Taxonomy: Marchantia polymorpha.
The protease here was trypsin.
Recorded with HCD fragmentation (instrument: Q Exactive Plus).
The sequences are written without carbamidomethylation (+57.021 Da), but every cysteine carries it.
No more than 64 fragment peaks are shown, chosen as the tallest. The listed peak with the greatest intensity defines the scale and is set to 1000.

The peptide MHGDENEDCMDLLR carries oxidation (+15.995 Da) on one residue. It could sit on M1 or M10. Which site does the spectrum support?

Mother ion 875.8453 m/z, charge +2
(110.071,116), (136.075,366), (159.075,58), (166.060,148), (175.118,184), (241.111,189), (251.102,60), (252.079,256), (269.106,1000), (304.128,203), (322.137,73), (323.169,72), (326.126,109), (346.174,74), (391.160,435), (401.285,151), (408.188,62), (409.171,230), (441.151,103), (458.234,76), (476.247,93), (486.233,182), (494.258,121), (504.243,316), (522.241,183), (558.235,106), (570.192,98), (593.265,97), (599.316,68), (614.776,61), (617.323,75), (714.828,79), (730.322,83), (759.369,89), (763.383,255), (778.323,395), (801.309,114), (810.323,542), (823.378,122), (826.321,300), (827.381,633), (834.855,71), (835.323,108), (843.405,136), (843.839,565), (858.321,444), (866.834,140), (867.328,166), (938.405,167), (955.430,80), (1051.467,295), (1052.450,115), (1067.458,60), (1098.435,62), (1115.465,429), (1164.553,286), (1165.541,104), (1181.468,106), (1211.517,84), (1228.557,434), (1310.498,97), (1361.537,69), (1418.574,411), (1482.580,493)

There is a fit between b2 at 269.106, y13++ at 810.323 and y12 at 1482.580 and M10, and none between b2 at 269.106, y13++ at 810.323 and y12 at 1482.580 and M1. Answer: M10 (MHGDENEDCM[Oxidation]DLLR).

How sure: 99%
Interpreted peaks: 110.07 = immonium H; 175.12 = y1; 241.11 = a2; 269.11 = b2; 326.13 = b3; 401.29 = y3; 441.15 = b4; 570.19 = b5; 778.32 = y13-CH4SO++; 801.31 = y13-H2O++; 810.32 = y13++; 823.38 = y6; 843.84 = precursor-CH4SO++; 866.83 = precursor-H2O++; 867.33 = precursor-NH3++; 938.41 = y7; 1418.57 = y12-CH4SO; 1482.58 = y12
Likely co-fragmented peptide: GTYSIICQPHANGGM[Oxidation]K, 2+, precursor 875.41. Ions: 159.08 = b2; 322.14 = b3; 408.19 = y4; 409.17 = b4; 593.27 = y6; 730.32 = y7; 827.38 = y8; 1115.47 = y10; 1228.56 = y11